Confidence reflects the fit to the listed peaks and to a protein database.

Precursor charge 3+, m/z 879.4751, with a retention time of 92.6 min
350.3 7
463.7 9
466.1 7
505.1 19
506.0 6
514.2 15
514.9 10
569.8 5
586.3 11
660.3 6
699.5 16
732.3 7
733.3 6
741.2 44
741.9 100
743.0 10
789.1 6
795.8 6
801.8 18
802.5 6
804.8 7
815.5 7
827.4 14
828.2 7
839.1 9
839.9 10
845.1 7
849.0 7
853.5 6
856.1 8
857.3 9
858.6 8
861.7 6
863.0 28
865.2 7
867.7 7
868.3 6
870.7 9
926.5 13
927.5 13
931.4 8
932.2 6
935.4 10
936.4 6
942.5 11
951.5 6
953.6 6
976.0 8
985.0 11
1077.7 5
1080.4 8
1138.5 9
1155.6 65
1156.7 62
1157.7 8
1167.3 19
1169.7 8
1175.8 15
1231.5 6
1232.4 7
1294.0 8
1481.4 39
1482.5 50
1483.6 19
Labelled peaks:
mz,ion
660.3,y5
1481.4,y13
741.2,y13^2
856.1,y15^2 +TQ
586.3,b4
699.5,b5 +I
827.4,b6 +Q
926.5,b7 +V
463.7,b7^2
1167.3,b20^2
1231.5,b21^2 +E
732.3,y13-H2O^2
1138.5,b9-NH3
514.2,y4-NH3 or b8^2
1155.6,b9 or y21^2
828.2,b6+i
Peptide: (+229.16)-PSTAIQVTQPPASVLEQEQVER
Certainty: good, 90%
Monoisotopic mass: 2635.4020 Da | Intensity explained: 32% | Residues whose order the peaks leave open: P1-A4, T8-Q9, P10-Q17, E18-V20

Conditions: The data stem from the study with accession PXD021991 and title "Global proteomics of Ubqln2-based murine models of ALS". Organisms in this study: Homo sapiens and Mus musculus. Sample conditions: material: hippocampus; tmt channels: Ubqln2 knockout and wild type littermates mixed; method: TMT10-plex SPS-MS3, Orbitrap Fusion; fraction: 2. The protease used was trypsin. Fragmentation = CID. Fragments were measured at unit resolution, so match them within 0.5 m/z.